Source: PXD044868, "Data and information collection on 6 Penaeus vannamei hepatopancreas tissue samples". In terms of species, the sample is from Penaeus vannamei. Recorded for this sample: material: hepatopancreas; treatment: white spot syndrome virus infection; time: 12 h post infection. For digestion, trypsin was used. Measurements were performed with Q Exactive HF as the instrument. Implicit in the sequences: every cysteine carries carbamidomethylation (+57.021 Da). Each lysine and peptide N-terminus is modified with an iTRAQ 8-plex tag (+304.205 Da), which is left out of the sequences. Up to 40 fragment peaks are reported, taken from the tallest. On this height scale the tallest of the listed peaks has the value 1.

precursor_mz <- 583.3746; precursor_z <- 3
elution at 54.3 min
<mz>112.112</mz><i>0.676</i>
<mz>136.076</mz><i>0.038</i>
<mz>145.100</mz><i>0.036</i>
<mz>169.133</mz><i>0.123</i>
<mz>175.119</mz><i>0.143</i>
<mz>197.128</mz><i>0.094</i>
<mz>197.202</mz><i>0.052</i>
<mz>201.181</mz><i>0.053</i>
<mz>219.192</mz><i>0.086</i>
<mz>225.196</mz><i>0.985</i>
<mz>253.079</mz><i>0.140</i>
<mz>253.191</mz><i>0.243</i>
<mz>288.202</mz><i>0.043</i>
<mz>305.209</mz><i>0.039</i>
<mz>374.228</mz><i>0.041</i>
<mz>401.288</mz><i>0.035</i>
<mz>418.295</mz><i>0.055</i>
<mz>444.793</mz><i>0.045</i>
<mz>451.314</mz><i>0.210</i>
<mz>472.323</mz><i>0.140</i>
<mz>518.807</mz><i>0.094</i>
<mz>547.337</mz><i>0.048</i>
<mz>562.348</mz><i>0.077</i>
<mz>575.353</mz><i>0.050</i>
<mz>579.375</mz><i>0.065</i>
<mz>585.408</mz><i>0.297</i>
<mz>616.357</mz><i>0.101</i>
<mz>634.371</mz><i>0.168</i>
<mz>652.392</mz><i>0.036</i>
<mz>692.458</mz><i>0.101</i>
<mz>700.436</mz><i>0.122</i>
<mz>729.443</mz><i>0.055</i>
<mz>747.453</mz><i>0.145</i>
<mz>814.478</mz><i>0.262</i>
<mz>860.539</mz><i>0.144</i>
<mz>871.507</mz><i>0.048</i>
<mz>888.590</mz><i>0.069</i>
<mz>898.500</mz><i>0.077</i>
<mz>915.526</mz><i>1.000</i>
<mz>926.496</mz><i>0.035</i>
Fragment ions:
  305.209 tag ion
  418.295 b1
  444.793 y5^2
  451.314 y1
  547.337 b2
  562.348 y2-17
  579.375 y2
  616.357 b3-18
  634.371 b3
  692.458 y3
  729.443 b4-18
  747.453 b4
  860.539 b5
Proposed peptide: LESILPVIQK - 0.99
Modified residues: only the fixed ones
Calculated mass: 1747.1069 Da
Explained intensity: 20%
Bonds covered: 8 of 9
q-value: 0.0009
Source protein: ATPase ASNA1 homolog (C7M84_024785, A0A423U039)
Protein positions: 194-203
Species: Penaeus vannamei
Order not shown by the fragments: P6-V7